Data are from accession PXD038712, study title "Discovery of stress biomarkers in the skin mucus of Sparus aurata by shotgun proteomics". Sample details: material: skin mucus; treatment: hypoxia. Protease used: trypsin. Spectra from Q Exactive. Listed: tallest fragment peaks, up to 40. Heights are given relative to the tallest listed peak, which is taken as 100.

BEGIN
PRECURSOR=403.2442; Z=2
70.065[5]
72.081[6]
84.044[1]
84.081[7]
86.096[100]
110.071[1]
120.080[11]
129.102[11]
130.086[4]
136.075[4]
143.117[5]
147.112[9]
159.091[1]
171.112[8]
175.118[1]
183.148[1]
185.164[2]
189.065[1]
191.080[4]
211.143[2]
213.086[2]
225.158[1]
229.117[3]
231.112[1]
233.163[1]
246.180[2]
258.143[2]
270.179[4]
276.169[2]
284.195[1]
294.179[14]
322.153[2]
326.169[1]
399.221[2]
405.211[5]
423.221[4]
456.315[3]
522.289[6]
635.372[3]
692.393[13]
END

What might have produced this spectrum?
LGLVEFK
Assignment confidence: firm

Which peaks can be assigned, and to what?
| m/z | ion |
|---|---|
| 72.081 | imm V |
| 84.044 | imm E-H2O |
| 84.081 | imm K-NH3 |
| 86.096 | imm L/I |
| 120.080 | imm F |
| 129.102 | y1-H2O |
| 130.086 | y1-NH3 |
| 143.117 | a2 |
| 147.112 | y1 |
| 171.112 | b2 |
| 229.117 | internal VE |
| 270.179 | internal GLV |
| 276.169 | y2-H2O |
| 284.195 | b3 |
| 294.179 | y2 |
| 399.221 | internal GLVE |
| 405.211 | y3-H2O |
| 423.221 | y3 |
| 522.289 | y4 |
| 635.372 | y5 |
| 692.393 | y6 |

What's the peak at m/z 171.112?
You are looking at b2 at m/z 171.112, which corresponds to the first 2 residues (LG), charge 1+.